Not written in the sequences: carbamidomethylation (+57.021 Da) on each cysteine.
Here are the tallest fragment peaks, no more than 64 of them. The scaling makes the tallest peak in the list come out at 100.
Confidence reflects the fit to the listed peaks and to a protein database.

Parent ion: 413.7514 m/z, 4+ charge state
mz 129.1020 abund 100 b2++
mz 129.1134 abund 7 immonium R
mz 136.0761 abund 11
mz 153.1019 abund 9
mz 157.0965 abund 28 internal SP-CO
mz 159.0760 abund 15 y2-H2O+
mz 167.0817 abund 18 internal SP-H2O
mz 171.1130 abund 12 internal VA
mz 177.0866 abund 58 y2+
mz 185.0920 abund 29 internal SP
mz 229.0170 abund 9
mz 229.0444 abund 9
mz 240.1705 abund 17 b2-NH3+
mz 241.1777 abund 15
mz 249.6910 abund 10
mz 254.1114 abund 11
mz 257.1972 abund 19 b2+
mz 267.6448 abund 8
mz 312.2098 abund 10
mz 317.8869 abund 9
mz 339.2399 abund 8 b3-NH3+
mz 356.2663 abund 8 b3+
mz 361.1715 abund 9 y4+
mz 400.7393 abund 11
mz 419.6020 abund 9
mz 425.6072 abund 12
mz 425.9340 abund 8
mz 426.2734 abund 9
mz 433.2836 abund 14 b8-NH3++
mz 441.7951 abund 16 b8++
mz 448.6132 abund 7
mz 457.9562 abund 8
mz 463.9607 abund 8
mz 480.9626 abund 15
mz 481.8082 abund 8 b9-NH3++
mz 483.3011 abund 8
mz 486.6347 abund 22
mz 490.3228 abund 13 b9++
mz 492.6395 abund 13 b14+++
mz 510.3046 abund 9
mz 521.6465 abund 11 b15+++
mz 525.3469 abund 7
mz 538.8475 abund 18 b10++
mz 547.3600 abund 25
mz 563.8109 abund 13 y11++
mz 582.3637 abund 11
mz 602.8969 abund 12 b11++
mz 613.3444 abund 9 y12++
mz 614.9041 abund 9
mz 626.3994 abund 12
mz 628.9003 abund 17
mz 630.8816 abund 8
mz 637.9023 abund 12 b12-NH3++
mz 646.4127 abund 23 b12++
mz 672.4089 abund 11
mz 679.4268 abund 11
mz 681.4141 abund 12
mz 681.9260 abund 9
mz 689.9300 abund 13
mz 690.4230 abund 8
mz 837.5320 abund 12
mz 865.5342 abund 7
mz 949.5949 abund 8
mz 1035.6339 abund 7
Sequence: KKVAVVRTPPKSPSSA (confident)
PTMs: none
Chemical formula: C73H130N22O21
Theoretical neutral mass: 1650.9781 Da
Precursor mass error: -1.0 ppm
Share of listed intensity explained: 54%
Protein: Microtubule-associated protein tau (MAPT, P10636)
Observed mass: 1650.976 Da

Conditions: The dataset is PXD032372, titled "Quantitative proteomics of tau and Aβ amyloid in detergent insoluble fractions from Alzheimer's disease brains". The sample is from Homo sapiens. Recorded for this sample: material: frontal cortex; clinical group: Alzheimer's disease. Digested with Lys-N. The measurements used Orbitrap Eclipse as the mass spectrometer and HCD for fragmentation.